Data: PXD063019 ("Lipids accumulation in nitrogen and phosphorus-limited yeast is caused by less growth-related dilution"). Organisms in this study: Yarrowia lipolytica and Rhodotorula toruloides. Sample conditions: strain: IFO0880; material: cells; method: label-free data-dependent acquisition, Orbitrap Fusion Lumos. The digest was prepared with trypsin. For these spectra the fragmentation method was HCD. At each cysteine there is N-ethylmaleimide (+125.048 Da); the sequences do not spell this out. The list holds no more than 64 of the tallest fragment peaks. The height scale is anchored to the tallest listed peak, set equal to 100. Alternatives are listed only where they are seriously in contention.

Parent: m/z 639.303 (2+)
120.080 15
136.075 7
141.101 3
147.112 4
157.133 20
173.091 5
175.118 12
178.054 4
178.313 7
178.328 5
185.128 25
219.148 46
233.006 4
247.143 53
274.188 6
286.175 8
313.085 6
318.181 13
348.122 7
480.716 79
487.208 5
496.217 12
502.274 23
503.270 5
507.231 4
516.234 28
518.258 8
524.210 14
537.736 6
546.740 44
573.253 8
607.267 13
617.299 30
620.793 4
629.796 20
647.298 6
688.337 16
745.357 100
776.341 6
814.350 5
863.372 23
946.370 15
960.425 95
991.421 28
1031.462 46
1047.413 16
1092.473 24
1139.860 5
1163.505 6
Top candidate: VFAPSEEQDGAK
Match confidence: 99%
Modified residues: none; Formula: C55H84N14O21; Calculated monoisotopic mass: 1276.5935 Da; Intensity explained: 45%; Bonds covered: 7 of 11; Specificity: one end was not made by the enzyme; Order taken from the database: V1-F2, Q8-A11
Labelled peaks: imm(F) = 120.080, y1 = 147.112, a2 = 219.148, b2 = 247.143, b3 = 318.181, y9²⁺ = 480.716, y10-H2O²⁺ = 507.231, y10²⁺ = 516.234, y5 = 518.258, y6 = 647.298, y7 = 776.341, y8 = 863.372, y9 = 960.425, y10 = 1031.462